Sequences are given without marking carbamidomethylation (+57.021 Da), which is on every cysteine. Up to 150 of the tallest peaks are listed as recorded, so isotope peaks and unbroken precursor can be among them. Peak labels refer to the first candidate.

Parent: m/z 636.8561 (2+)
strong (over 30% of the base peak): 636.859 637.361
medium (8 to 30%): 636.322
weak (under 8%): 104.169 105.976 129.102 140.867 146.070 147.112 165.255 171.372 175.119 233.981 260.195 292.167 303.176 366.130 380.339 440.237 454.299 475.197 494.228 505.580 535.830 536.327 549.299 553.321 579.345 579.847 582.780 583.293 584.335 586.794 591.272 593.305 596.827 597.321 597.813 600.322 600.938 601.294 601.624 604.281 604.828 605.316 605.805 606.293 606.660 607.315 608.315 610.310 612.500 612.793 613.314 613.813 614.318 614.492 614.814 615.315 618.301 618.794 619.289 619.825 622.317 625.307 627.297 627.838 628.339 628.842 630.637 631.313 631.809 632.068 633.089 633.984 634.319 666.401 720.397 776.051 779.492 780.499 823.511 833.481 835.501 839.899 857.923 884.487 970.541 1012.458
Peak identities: 175.12 [y1 +R] | 303.18 [y2 +Q] | 440.24 [y3 +H] | 553.32 [y4 +I] | 666.40 [y5 +I] | 779.49 [y6 +L] | 454.30 [y7++ +K] | 535.83 [y8++ +Y] | 579.35 [y9++ +S] | 366.13 [b3 +DSY] | 494.23 [b4 +K] | 607.32 [b5 +L] | 720.40 [b6 +I] | 833.48 [b7 +I] | 970.54 [b8 +H] | 628.34 [precursor-NH3++] | 636.86 [precursor++] | 536.33 [y8++ iso1] | 579.85 [y9++ iso1] | 608.32 [b5 iso1] | 628.84 [precursor-NH3++ iso1] | 637.36 [precursor++ iso1] | 780.50 [y6 iso1]
Best candidate: DSYKLIIHQR (confidence 99%)
Elemental formula: C57H93N17O16
Monoisotopic mass: 1271.6986 Da
Mass error: -0.8 ppm
Matched intensity: 80%
Observed mass: 1271.698 Da
Stretches of unproven order: none

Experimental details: Conditions of this sample: run type: standard. Ion dissociation was performed by HCD. These are synthetic peptides, not a digest.